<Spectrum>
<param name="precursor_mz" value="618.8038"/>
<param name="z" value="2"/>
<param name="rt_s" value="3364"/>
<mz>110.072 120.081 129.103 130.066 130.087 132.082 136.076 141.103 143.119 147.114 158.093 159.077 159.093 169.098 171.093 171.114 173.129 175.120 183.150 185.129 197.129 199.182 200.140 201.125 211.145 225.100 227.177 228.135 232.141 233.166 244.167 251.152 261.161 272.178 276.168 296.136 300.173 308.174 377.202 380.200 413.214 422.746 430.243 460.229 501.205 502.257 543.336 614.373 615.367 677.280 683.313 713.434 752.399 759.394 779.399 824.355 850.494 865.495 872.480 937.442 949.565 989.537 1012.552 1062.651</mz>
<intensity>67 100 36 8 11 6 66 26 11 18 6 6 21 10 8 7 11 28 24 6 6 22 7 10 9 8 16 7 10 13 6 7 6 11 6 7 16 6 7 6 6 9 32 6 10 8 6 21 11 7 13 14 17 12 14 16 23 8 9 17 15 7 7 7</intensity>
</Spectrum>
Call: IWIFSGDADGR
Probability correct: 99%
Modifications: none
Calculated monoisotopic mass: 1235.5935 Da
Precursor mass error: -0.4 ppm
Bond coverage: 4 of 10
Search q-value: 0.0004
Precursor neutral mass: 1235.593 Da
Order not shown by the fragments: I1-W2, F4-D9
Matched peaks: imm. F (120.081), y1-17 (158.093), imm. W (159.093), y1 (175.120), y2 (232.141), a2 (272.178), b2 (300.173), y8 (824.355), y9 (937.442)

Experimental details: The digest was prepared with trypsin. The peptide ions were fragmented by HCD.